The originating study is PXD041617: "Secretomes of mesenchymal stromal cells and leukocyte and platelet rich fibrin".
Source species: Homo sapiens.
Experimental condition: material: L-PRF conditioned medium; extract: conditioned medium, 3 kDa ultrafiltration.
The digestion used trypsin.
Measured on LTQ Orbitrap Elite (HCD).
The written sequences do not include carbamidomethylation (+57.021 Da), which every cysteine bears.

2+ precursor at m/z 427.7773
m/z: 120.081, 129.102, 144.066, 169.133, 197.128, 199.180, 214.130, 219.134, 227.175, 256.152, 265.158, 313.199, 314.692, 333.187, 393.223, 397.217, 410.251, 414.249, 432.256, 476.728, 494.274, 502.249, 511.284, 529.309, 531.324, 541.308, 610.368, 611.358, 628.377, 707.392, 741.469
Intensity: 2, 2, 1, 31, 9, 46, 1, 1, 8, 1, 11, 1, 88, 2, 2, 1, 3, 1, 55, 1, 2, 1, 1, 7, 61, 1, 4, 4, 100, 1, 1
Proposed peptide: LLPVGRTV - confident
Calculated monoisotopic mass: 853.5385 Da
Mass error: +1.8 ppm
Explained intensity: 91%
Bonds covered: 4 of 7
Identified fragments: y2 219.134; y4 432.256; y5 531.324; y6 628.377; y6²⁺ 314.692; b2 227.175; y4-H2O 414.249; y6-H2O 610.368; a2 199.180; int. PV-CO 169.133; int. PV 197.128; int. GR 214.130; int. VGR 313.199; int. PVGR 410.251